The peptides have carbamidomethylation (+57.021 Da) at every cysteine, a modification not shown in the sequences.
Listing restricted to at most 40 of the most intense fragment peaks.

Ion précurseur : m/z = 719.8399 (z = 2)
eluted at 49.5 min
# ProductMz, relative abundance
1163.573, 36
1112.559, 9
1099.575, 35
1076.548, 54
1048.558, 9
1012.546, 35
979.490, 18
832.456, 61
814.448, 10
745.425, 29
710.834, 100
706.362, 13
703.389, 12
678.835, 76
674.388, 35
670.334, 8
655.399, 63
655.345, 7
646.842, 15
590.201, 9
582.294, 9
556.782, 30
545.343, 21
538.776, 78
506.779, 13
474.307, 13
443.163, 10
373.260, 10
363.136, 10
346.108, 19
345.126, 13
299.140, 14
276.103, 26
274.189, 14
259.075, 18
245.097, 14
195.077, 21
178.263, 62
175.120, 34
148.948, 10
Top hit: QM[Oxidation]SPM[Oxidation]SAEATVVR (very high)
Calculated mass: 1437.6592 Da
Error: +4.2 ppm
Intensity explained: 67%
Bonds covered: 11 of 12
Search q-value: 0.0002
Taxon: Rhizobium etli
Neutral mass: 1437.665 Da
Order taken from the database: Q1-M2
Peaks accounted for: 175.120 [y1]; 245.097 [internal-PM[Oxidation]]; 259.075 [b2-NH3]; 274.189 [y2]; 276.103 [b2]; 345.126 [b3-H2O]; 346.108 [b3-NH3]; 363.136 [b3]; 373.260 [y3]; 443.163 [b4-NH3]; 474.307 [y4]; 506.779 [y10-CH4SO++]; 538.776 [y10++]; 545.343 [y5]; 582.294 [y11++]; 590.201 [b5-NH3]; 674.388 [y6]; 710.834 [parent-H2O++]; 745.425 [y7]; 814.448 [y8-H2O]; 832.456 [y8]; 979.490 [y9]; 1012.546 [y10-CH4SO]; 1076.548 [y10]; 1099.575 [y11-CH4SO]; 1163.573 [y11]

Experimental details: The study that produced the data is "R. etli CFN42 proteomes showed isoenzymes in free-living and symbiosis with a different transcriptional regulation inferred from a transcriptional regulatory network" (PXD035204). Species sampled: Rhizobium etli CFN 42. Experimental condition: strain: CFN42; material: bacteroids from root nodules; setting: symbiosis with Phaseolus vulgaris; time: 18 days post-inoculation. Proteins were subjected to digestion with trypsin. Acquisition: HCD on LTQ.